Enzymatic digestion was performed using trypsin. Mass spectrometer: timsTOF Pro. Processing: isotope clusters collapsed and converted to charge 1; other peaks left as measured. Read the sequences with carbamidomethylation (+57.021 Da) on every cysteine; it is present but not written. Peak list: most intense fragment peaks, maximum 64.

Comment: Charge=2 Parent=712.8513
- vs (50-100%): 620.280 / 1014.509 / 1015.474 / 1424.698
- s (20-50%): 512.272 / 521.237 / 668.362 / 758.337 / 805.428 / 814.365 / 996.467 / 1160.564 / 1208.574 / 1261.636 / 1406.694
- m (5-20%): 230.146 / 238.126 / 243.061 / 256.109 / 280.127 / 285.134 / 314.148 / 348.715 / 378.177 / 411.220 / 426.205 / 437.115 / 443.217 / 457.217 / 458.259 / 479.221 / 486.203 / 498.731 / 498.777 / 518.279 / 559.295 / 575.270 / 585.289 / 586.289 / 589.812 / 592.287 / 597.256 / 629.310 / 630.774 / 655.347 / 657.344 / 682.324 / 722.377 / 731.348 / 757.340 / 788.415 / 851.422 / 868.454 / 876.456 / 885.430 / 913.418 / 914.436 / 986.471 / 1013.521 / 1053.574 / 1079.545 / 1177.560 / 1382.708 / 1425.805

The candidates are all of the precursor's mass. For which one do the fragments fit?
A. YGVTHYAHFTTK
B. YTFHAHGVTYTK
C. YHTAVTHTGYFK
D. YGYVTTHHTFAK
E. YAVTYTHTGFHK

YTFHAHGVTYTK, labeled B. In terms of matched b and y ions, the counts are 2 for A, 14 for B, 2 for C, 1 for D and 1 for E.

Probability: 99%
Labelled peaks: 230.146 is y2-H2O, 411.220 is y3, 457.217 is b8²⁺, 498.731 is b9-H2O²⁺, 512.272 is y4, 592.287 is a5, 620.280 is b5, 668.362 is y6, 757.340 is b6, 805.428 is y7, 814.365 is b7, 876.456 is y8, 913.418 is b8, 996.467 is b9-H2O, 1013.521 is y9, 1160.564 is y10, 1177.560 is b10, 1261.636 is y11, 1424.698 is parent